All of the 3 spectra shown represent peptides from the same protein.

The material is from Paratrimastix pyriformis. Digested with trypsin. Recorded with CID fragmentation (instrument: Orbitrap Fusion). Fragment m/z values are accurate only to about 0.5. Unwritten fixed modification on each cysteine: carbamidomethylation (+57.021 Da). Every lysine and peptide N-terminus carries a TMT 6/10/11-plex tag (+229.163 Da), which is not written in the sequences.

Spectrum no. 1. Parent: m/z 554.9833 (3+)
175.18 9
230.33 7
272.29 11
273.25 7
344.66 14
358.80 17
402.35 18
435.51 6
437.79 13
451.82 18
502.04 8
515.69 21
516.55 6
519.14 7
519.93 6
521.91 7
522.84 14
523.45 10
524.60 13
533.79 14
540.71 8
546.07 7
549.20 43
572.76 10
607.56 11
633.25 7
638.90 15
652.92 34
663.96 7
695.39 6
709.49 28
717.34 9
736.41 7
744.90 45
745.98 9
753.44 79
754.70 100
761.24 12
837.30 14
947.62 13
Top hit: KESVQNCLAR
Certainty: 99%
Explained peaks:
175.18 9 y1
230.33 7 n/a
272.29 11 n/a
273.25 7 n/a
344.66 14 n/a
358.80 17 b2 2+
402.35 18 b3 2+
435.51 6 n/a
437.79 13 n/a
451.82 18 b4 2+
502.04 8 n/a
515.69 21 b5 2+
516.55 6 n/a
519.14 7 y4
519.93 6 n/a
521.91 7 n/a
522.84 14 n/a
523.45 10 n/a
524.60 13 n/a
533.79 14 n/a
540.71 8 n/a
546.07 7 n/a
549.20 43 p-H2O 3+
572.76 10 b6 2+
607.56 11 n/a
633.25 7 y5
638.90 15 n/a
652.92 34 b7 2+
663.96 7 n/a
695.39 6 n/a
709.49 28 b8 2+
717.34 9 n/a
736.41 7 n/a
744.90 45 b9 2+
745.98 9 n/a
753.44 79 n/a
754.70 100 n/a
761.24 12 y6
837.30 14 n/a
947.62 13 y8

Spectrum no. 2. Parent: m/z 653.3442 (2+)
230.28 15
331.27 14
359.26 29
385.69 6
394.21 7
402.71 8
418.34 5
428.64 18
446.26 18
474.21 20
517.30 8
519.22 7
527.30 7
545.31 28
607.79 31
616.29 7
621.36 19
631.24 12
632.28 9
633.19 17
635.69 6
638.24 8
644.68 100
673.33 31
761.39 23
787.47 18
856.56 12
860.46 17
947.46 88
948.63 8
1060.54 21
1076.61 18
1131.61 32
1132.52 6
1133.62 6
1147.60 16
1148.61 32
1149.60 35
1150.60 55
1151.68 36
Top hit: ESVQNCLAR
Certainty: 99%
Explained peaks:
230.28 15 n/a
331.27 14 a1
359.26 29 y3 or b1
385.69 6 n/a
394.21 7 n/a
402.71 8 n/a
418.34 5 a2
428.64 18 n/a
446.26 18 b2
474.21 20 y8 2+
517.30 8 a3
519.22 7 y4
527.30 7 b3-H2O
545.31 28 b3
607.79 31 n/a
616.29 7 y5-NH3
621.36 19 n/a
631.24 12 n/a
632.28 9 n/a
633.19 17 y5
635.69 6 n/a
638.24 8 n/a
644.68 100 p-H2O 2+
673.33 31 b4
761.39 23 y6
787.47 18 b5
856.56 12 n/a
860.46 17 y7
947.46 88 y8
948.63 8 y8 M+1
1060.54 21 b7
1076.61 18 n/a
1131.61 32 b8
1132.52 6 b8 M+1
1133.62 6 n/a
1147.60 16 n/a
1148.61 32 n/a
1149.60 35 n/a
1150.60 55 n/a
1151.68 36 n/a

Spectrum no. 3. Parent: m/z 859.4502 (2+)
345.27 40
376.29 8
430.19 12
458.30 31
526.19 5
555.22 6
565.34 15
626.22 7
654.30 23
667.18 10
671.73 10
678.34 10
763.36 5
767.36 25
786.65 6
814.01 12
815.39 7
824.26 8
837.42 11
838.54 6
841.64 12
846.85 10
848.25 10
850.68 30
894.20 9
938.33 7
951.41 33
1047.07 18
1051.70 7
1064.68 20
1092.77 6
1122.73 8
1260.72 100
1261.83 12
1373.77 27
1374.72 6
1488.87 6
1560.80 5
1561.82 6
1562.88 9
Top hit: DLPVIGNLACTCR
Certainty: 99%
Explained peaks:
345.27 40 b1
376.29 8 n/a
430.19 12 a2
458.30 31 b2
526.19 5 n/a
555.22 6 b3
565.34 15 n/a
626.22 7 a4
654.30 23 b4
667.18 10 y5
671.73 10 n/a
678.34 10 y12-H2O 2+
763.36 5 y6-NH3
767.36 25 b5
786.65 6 n/a
814.01 12 n/a
815.39 7 n/a
824.26 8 n/a
837.42 11 n/a
838.54 6 n/a
841.64 12 n/a
846.85 10 n/a
848.25 10 n/a
850.68 30 p-H2O 2+
894.20 9 y7
938.33 7 b7
951.41 33 y8
1047.07 18 n/a
1051.70 7 b8
1064.68 20 y9
1092.77 6 n/a
1122.73 8 b9
1260.72 100 y11
1261.83 12 y11 M+1
1373.77 27 y12
1374.72 6 y12 M+1
1488.87 6 n/a
1560.80 5 n/a
1561.82 6 n/a
1562.88 9 n/a

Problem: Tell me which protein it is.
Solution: F-box domain-containing protein (PAPYR_4263, A0ABQ8UM63).

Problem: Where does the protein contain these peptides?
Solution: DLPVIGNLACTCR (89-101), KESVQNCLAR (141-150), ESVQNCLAR (142-150).

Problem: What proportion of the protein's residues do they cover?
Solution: 4% coverage, from 23 of 631 residues.